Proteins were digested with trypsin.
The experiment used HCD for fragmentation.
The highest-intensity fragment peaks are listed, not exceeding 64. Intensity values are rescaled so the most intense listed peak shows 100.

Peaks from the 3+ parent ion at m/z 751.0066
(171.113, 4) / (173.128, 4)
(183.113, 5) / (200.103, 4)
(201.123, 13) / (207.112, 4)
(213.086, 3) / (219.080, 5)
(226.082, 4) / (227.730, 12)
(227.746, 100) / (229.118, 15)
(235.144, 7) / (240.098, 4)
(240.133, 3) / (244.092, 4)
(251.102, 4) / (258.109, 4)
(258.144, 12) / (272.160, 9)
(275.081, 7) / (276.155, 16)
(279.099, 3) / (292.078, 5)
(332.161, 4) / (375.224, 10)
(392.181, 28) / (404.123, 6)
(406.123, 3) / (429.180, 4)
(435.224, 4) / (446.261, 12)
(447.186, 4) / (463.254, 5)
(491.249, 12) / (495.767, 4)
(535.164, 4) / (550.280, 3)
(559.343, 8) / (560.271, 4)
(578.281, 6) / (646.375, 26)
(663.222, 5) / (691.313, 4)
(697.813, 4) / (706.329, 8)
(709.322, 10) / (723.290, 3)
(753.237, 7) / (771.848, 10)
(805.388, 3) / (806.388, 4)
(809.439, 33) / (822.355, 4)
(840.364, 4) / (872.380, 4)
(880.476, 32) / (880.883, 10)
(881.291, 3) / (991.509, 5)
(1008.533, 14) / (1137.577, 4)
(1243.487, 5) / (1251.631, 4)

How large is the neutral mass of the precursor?
It comes to 2249.998 Da, via (m/z − 1.00728) × 3.

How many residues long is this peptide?
Number of residues: 19.

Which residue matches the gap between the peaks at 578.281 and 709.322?
Observed difference: 131.041. Matching residue: methionine (M). Residue mass: 131.040.

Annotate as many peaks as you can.
int. AV 171.113
int. QA 200.103
a2 201.123
int. SM 219.080
int. NE-H2O 226.082
b2 229.118
int. EQ-H2O 240.098
int. NE 244.092
int. YS 251.102
int. EQ 258.109
y2-H2O 258.144
int. SLA 272.160
int. C(cam)N 275.081
y2 276.155
int. DY 279.099
int. MC(cam) 292.078
y3 375.224
b3 392.181
int. C(cam)NE 404.123
int. MC(cam)N 406.123
int. AYSL 435.224
y4 446.261
a4 463.254
b4 491.249
y9-H2O++ 495.767
int. MC(cam)NE 535.164
y5 559.343
b5-H2O 560.271
b5 578.281
y6 646.375
b6-H2O 691.313
y12-NH3++ 697.813
y12++ 706.329
b6 709.322
y13++ 771.848
y7 809.439
b7-H2O 822.355
b7 840.364
y15-NH3++ 872.380
y8 880.476
y15++ 880.883
y9-NH3 991.509
y9 1008.533
y10 1137.577
b10 1243.487
y11 1251.631

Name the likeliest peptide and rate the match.
LDYVSMMC(cam)NEQAYSLAVEK (99%)

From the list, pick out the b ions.
b2, b3, b4, b5, b6, b7 and b10.

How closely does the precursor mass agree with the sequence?
The calculated m/z equals 751.0075; accordingly, the error equals -1.2 ppm.

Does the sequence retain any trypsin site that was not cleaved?
Missed cleavages: none.

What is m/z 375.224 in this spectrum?
That peak, m/z 375.224, is y3: the last 3 residues (VEK), charge 1+.